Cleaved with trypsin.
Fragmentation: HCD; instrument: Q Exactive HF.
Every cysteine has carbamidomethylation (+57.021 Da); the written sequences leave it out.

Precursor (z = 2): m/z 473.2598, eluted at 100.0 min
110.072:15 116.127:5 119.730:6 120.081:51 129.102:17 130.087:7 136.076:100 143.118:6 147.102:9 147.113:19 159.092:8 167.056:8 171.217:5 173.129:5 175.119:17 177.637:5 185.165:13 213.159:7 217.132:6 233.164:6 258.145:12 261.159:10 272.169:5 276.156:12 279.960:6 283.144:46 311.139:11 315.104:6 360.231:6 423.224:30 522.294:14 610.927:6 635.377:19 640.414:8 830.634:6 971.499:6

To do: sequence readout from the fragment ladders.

For the precursor at m/z 473.2598 in charge state 2+, the neutral mass is 944.505 Da.

y ions, from the C-terminus, starting at water plus a proton (19.018):
y1 147.113: +128.095 = K
y2 276.156: +129.043 = E
y3 423.224: +147.068 = F
y4 522.294: +99.070 = V
y5 635.377: +113.083 = L/I
What remains between the final y ion and the whole peptide (MH+)? 310.14 = a gap, perhaps F + Y

The steps fix {310.14}LVFEK, where a mass stands for residues that they leave open. L = Leu or Ile.

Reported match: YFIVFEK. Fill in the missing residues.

YF weighs 310.132, for the gap of 310.14.
Whole peptide: calculated 944.501 Da, measured 944.505.

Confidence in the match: 99%
Explained peaks: immonium F = 120.081; y1-H2O = 129.102; y1-NH3 = 130.087; immonium Y = 136.076; y1 = 147.113; int IV-CO = 185.165; int IV = 213.159; int FI-CO = 233.164; y2-H2O = 258.145; int FI = 261.159; y2 = 276.156; a2 = 283.144; b2 = 311.139; int FIV = 360.231; y3 = 423.224; y4 = 522.294; y5 = 635.377